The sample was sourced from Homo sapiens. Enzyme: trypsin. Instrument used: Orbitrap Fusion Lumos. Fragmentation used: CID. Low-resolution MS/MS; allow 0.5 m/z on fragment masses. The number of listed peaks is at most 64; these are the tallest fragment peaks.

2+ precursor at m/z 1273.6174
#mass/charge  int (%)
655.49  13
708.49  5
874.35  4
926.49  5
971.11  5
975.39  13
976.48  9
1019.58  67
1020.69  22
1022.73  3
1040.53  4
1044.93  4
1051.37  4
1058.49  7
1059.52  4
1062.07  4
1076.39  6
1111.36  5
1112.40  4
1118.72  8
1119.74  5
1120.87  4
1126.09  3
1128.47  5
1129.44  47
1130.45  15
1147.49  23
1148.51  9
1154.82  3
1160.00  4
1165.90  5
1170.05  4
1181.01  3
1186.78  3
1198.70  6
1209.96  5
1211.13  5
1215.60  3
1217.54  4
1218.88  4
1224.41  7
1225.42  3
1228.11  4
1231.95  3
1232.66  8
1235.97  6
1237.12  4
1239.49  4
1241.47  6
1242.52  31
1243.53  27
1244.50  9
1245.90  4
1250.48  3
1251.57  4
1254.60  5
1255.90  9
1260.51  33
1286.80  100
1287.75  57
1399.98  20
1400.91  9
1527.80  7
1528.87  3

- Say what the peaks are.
  708.49 y6, 874.35 b8, 971.11 y19++, 975.39 b9, 976.48 b9 M+1, 1019.58 y9, 1020.69 y9 M+1, 1058.49 b10-H2O, 1076.39 b10, 1118.72 y10, 1119.74 y10 M+1, 1129.44 b11-H2O, 1147.49 b11, 1148.51 b11 M+1, 1242.52 b12-H2O, 1260.51 b12, 1286.80 y12, 1287.75 y12 M+1, 1399.98 y13, 1400.91 y13 M+1, 1527.80 b15, 1528.87 b15 M+1

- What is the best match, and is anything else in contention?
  {"(+42.01)-ADGC(+57.02)C(+57.02)PGNTTAIPAVPTITTYPVK": "99%"}

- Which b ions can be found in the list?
  b8, b9, b10, b11, b12 and b15.